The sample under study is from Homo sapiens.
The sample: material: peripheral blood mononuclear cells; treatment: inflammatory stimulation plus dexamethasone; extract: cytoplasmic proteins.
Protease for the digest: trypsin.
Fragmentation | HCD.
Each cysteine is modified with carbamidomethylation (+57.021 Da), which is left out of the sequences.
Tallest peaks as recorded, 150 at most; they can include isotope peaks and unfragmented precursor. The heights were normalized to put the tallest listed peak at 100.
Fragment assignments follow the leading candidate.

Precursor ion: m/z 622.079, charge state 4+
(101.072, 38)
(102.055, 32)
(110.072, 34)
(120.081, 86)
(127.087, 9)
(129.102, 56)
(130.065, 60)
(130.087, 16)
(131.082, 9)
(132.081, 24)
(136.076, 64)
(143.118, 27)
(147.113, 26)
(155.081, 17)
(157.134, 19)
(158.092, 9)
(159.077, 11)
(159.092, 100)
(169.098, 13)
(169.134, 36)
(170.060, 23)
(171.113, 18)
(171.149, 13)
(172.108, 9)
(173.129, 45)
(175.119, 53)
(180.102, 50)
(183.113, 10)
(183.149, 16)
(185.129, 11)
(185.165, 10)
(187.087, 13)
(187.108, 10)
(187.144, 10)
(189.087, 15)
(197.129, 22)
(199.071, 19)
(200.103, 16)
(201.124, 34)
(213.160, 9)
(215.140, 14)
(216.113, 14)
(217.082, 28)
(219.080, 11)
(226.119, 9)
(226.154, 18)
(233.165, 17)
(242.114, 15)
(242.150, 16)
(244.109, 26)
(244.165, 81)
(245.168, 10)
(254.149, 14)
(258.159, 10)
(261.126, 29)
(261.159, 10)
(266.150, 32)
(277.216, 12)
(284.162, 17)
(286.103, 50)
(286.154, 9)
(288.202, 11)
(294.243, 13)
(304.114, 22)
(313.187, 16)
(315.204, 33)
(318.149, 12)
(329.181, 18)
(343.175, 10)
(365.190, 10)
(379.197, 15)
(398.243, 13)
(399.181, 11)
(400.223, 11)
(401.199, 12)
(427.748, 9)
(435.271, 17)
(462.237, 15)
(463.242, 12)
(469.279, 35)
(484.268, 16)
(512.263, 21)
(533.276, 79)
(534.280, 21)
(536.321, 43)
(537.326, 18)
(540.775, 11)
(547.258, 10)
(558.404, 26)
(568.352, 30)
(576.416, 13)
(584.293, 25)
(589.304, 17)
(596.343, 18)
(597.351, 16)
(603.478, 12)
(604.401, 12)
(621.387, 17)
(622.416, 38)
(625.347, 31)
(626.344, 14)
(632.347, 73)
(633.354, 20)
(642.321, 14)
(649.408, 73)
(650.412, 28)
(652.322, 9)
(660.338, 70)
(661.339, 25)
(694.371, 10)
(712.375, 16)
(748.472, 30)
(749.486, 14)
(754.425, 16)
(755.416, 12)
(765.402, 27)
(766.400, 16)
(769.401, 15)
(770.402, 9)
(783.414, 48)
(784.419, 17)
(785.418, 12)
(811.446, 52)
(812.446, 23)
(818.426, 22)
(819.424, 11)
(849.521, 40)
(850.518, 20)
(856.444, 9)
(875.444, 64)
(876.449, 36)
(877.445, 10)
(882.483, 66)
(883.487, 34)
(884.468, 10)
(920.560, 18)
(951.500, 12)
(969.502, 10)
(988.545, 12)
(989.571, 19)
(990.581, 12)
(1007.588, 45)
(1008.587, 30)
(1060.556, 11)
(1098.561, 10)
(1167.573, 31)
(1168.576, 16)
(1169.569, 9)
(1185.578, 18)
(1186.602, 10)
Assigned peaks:
147.113: y1 +K
244.165: y2 +P
315.204: y3 +A
462.237: y4 +M[Oxidation]
533.276: y5 +A
632.347: y6 +V
818.426: y7 +W
875.444: y8 +G
694.371: y13++
1186.602: y22++
261.159: b2 +LF
512.263: b4 +NH
625.347: b5 +L
712.375: b6 +S
783.414: b7 +A
882.483: b8 +V
969.502: b9 +S
1098.561: b10 +E
1185.578: b11 +S
129.102: y1-H2O
130.087: y1-NH3
226.154: y2-H2O
398.243: y4-CH4SO
469.279: y5-CH4SO
754.425: y7-CH4SO
401.199: y7-NH3++
811.446: y8-CH4SO
765.402: b7-H2O
951.500: b9-H2O
540.775: b10-H2O++
1167.573: b11-H2O
584.293: b11-H2O++
233.165: a2
484.268: a4
597.351: a5
755.416: a7
242.150: int. ALG
286.103: int. SES-H2O
304.114: int. SES
313.187: int. IQA
318.149: int. VAM[Oxidation]
329.181: int. SIQ
343.175: int. GWV
400.223: int. SIQA
101.072: imm Q
102.055: imm E
110.072: imm H
120.081: imm F
159.092: imm W
245.168: y2 13C
534.280: y5 13C
633.354: y6 13C
766.400: b7-H2O 13C
784.419: b7 13C
785.418: b7 13C2
812.446: y8-CH4SO 13C
819.424: y7 13C
876.449: y8 13C
877.445: y8 13C2
883.487: b8 13C
1168.576: b11-H2O 13C
1169.569: b11-H2O 13C2
Call: LFNHLSAVSESIQALGWVAM[Oxidation]APK
Posterior probability: 0.99
PTMs: oxidation on M20 | Chemical formula: C113H177N29O32S | Monoisotopic mass: 2484.2835 Da | Backbone bonds with an ion: 18 of 22 | Organism: Homo sapiens | Measured neutral mass: 2484.287 Da | Stretches of unproven order: N3-H4, I12-L15